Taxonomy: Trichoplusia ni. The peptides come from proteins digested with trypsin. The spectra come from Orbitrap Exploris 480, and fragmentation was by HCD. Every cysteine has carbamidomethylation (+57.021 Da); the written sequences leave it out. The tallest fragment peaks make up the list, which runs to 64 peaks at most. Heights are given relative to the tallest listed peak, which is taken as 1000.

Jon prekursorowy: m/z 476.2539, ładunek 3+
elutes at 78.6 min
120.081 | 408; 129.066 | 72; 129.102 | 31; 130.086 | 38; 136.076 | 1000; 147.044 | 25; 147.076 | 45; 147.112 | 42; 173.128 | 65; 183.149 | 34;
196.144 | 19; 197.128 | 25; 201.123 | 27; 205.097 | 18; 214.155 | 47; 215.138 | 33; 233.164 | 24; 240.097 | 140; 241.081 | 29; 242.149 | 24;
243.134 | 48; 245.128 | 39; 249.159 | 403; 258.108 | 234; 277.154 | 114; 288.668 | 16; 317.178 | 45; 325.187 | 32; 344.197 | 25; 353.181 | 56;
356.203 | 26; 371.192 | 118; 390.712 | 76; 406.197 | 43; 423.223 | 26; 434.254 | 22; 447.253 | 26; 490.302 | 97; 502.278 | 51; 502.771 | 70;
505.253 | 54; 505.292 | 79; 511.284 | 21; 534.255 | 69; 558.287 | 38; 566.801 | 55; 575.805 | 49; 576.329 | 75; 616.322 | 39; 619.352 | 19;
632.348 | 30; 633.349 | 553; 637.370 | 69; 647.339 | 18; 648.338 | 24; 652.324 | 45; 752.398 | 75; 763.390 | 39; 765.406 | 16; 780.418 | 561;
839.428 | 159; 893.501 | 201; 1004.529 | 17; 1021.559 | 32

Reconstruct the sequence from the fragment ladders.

Precursor record: m/z 476.2539 | charge 3+ | neutral mass 1425.740 Da.

The y ions, taken from the C-terminus, build up from water plus a proton (19.018):
y1 147.112: +128.094 = K
y3 434.254: +287.142 = maybe M + R, or T + W; order not shown
y4 505.292: +71.038 = A
y5 576.329: +71.037 = A
y6 633.349: +57.020 = G
y7 780.418: +147.069 = F
y8 893.501: +113.083 = L/I
y9 1021.559: +128.058 = Q
Whole peptide (MH+) minus the last y ion: 405.19 = an unread stretch

b series, N-terminal residue first, counted from a proton (1.007):
b2 277.154: +276.147 = maybe L/I + Y; order not shown
b3 406.197: +129.043 = E
b4 534.255: +128.058 = Q
b5 647.339: +113.084 = L/I

Sequence with mass gaps: [gap 276.147]EQLFGAA[gap 287.142]K. Read L as L or I.

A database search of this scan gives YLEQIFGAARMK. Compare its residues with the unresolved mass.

276.147: YL, 276.147 by calculation
287.142: RM, 287.142 by calculation
The peptide's calculated mass is 1425.744 Da.

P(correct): 99%
Peak annotations: imm(Y) (136.08), y7 (780.42), y6 (633.35), imm(F) (120.08), a2 (249.16), internal EQ (258.11), y8 (893.50), internal EQ-H2O (240.10), internal LEQ (371.19), b2 (277.15), y4 (505.29), y7++ (390.71), y5 (576.33), internal GA (129.07), y9-NH3++ (502.77), b4 (534.26), internal LEQ-H2O (353.18), y10++ (575.81), internal LE (243.13), internal QI-CO (214.16), y6++ (317.18), b3 (406.20), y1 (147.11), y6-NH3 (616.32), y7-NH3 (763.39), y1-NH3 (130.09), internal LE-CO (215.14), y9 (1021.56), y1-H2O (129.10), y11++ (632.35), internal GAAR (356.20), y8++ (447.25), internal QI (242.15), y3 (434.25), y9++ (511.28), b5 (647.34), internal FG (205.10), y9-NH3 (1004.53), y5++ (288.67)